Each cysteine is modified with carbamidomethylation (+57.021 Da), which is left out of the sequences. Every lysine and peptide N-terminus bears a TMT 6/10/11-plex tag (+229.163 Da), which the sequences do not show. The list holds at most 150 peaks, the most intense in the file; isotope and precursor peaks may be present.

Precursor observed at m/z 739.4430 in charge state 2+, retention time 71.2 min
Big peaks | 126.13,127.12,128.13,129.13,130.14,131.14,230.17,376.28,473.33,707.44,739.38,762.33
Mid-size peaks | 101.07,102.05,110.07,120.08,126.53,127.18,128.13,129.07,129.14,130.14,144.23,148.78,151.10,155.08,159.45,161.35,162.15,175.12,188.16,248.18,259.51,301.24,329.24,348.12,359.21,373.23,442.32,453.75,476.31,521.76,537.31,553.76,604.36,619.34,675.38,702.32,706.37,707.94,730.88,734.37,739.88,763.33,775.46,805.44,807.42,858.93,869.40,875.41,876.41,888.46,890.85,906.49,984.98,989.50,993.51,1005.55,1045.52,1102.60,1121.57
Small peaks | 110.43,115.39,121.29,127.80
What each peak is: 376.28 y1; 473.33 y2; 706.37 b5; 807.42 b6; 906.49 b7; 1005.55 b8; 1102.60 b9; 888.46 b7-H2O; 120.08 imm. F; 230.17 cleaved tag; 126.13 tag reporter; 127.12 tag reporter; 128.13 tag reporter; 128.13 tag reporter; 129.13 tag reporter; 129.14 tag reporter; 130.14 tag reporter; 130.14 tag reporter; 131.14 tag reporter
Proposed peptide: GGNTFTVVPK [0.98]
Formula: C62[13C]8H114N14[15N]2O18
Calculated mass: 1476.8706 Da
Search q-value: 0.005
Protein match: Anaphase-promoting complex subunit 2 (TMEM210, A0ABI8AL07)
Residues: 531-540
Observed mass: 1476.871 Da

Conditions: Source species: Felis catus. The sample: material: kidney cortex. Digestion was done with trypsin. The measurements were made on Orbitrap Fusion Lumos.